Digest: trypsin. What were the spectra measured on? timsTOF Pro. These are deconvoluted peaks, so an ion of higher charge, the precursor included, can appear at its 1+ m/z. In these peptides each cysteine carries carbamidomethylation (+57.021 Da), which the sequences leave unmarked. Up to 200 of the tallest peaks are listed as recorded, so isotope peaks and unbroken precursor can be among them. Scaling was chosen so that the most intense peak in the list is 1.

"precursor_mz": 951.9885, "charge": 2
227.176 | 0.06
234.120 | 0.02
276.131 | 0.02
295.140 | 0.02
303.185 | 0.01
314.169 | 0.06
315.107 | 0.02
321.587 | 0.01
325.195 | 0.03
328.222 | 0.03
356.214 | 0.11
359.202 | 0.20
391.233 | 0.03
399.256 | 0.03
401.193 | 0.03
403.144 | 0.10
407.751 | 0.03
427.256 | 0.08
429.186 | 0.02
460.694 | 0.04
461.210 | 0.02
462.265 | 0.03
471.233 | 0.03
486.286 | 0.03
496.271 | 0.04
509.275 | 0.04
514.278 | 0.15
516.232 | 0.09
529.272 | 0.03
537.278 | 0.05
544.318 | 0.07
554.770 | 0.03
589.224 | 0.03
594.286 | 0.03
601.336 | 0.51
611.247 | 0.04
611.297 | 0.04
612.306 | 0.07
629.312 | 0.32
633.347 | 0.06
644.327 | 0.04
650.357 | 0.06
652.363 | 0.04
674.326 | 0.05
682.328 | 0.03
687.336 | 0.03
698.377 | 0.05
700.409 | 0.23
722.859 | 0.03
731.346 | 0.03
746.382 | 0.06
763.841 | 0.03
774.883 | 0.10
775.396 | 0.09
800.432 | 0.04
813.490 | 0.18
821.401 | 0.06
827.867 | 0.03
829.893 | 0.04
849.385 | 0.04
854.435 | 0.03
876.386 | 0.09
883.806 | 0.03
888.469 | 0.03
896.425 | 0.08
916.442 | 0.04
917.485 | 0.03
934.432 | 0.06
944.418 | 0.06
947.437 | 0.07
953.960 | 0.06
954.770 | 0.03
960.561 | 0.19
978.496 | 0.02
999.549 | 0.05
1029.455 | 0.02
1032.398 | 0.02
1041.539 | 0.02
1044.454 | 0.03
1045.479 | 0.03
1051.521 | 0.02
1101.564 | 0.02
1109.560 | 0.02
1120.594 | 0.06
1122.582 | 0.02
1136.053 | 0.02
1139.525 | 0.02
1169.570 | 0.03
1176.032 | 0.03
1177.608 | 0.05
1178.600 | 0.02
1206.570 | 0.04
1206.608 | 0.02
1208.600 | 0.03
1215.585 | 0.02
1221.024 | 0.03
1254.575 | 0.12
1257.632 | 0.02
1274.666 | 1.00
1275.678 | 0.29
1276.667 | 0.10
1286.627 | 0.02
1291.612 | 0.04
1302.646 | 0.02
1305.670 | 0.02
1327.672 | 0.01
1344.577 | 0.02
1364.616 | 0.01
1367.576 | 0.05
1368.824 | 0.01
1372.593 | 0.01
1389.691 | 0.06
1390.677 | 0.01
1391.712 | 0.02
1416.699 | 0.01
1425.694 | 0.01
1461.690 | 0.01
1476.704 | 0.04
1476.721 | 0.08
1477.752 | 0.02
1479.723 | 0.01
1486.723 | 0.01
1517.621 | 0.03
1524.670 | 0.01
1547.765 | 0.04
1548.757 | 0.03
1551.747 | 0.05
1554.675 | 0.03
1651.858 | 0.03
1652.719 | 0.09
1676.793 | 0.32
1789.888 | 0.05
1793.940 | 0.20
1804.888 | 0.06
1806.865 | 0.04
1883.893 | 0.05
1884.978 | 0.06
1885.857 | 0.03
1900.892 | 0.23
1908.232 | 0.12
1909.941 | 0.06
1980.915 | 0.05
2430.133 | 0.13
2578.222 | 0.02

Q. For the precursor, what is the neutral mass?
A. It is 1901.962 Da, since (m/z − 1.00728) × 2 gives that value.

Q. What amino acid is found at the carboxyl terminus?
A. Residue: arginine (R).

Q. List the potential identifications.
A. {"ILEASDPGCFLVGGKPSR": "99%"}

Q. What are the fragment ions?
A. {"227.176": "b2", "314.169": "int LEA", "328.222": "a3", "356.214": "b3", "359.202": "y3", "399.256": "a4", "403.144": "int EASD", "427.256": "b4", "496.271": "b5-H2O", "514.278": "b5", "544.318": "y5", "601.336": "y6", "611.297": "b6-H2O", "629.312": "b6", "700.409": "y7", "813.490": "y8", "829.893": "y16-H2O++", "960.561": "y9", "1120.594": "y10", "1177.608": "y11", "1257.632": "y12-NH3", "1274.666": "y12", "1275.678": "y12 13C", "1302.646": "b12", "1389.691": "y13", "1416.699": "b14", "1476.721": "y14", "1547.765": "y15", "1548.757": "y15 13C", "1676.793": "y16", "1789.888": "y17"}

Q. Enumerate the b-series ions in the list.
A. b2, b3, b4, b5, b6, b12 and b14.

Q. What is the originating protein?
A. Zonadhesin (Q99ND0), residues 1838 to 1855 (shared; other genes: 1).

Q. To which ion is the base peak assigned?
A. m/z 1274.666: y12, the last 12 residues (PGCFLVGGKPSR), charge 1+.